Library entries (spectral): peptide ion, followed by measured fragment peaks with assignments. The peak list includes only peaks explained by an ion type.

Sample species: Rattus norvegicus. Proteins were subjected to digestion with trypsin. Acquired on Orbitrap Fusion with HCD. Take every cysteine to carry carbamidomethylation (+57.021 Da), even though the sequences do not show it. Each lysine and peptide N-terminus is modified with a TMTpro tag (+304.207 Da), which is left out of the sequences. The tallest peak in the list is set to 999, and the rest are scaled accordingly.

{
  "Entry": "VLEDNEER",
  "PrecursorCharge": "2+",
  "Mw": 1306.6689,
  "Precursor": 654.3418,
  "peaks": [[158.09, 141, "y1-NH3"], [175.12, 626, "y1"], [230.08, 38, "int(DN)"], [243.13, 30, "int(LE)"], [244.09, 46, "int(NE)"], [286.15, 42, "y2-H2O"], [287.13, 91, "y2-NH3"], [304.16, 715, "y2"], [305.21, 118, "tag ion"], [359.12, 36, "int(EDN)"], [373.14, 37, "int(NEE)"], [376.29, 193, "a1"], [404.28, 373, "b1"], [433.20, 52, "y3"], [517.37, 169, "b2"], [530.22, 208, "y4-NH3"], [547.25, 999, "y4"], [645.25, 43, "y5-NH3"], [646.41, 121, "b3"], [662.27, 187, "y5"], [761.44, 177, "b4"], [791.32, 52, "y6"], [875.48, 73, "b5"], [904.40, 102, "y7"]]
}
Certainty: secure

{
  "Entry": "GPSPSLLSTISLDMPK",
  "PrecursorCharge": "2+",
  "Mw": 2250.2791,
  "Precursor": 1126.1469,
  "peaks": [[305.21, 343, "tag ion"], [334.24, 79, "a1"], [362.24, 277, "b1"], [451.32, 666, "y1"], [518.33, 142, "a3"], [546.32, 302, "b3"], [548.37, 999, "y2"], [679.41, 262, "y3"], [702.41, 90, "a5"], [730.40, 205, "b5"], [794.44, 106, "y4"], [815.49, 123, "a6"], [825.48, 100, "b6-H2O"], [843.49, 309, "b6"], [956.57, 144, "b7"]]
}
Certainty: secure

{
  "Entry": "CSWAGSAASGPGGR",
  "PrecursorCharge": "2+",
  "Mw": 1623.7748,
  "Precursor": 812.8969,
  "peaks": [[158.09, 417, "y1-NH3"], [175.12, 484, "y1"], [212.10, 345, "int(GPG)"], [305.21, 999, "tag ion"], [369.19, 616, "y4-NH3"], [386.21, 329, "y4"], [426.21, 522, "y5-NH3"], [437.25, 642, "a1"], [443.24, 610, "y5"], [465.24, 675, "b1"], [530.27, 507, "y6"], [552.28, 525, "b2"], [672.34, 364, "y8"], [710.36, 454, "a3"], [738.35, 342, "b3"], [809.39, 264, "b4"], [816.39, 600, "y10"], [887.43, 644, "y11"], [1073.51, 278, "y12"], [1160.54, 559, "y13"]]
}
Certainty: secure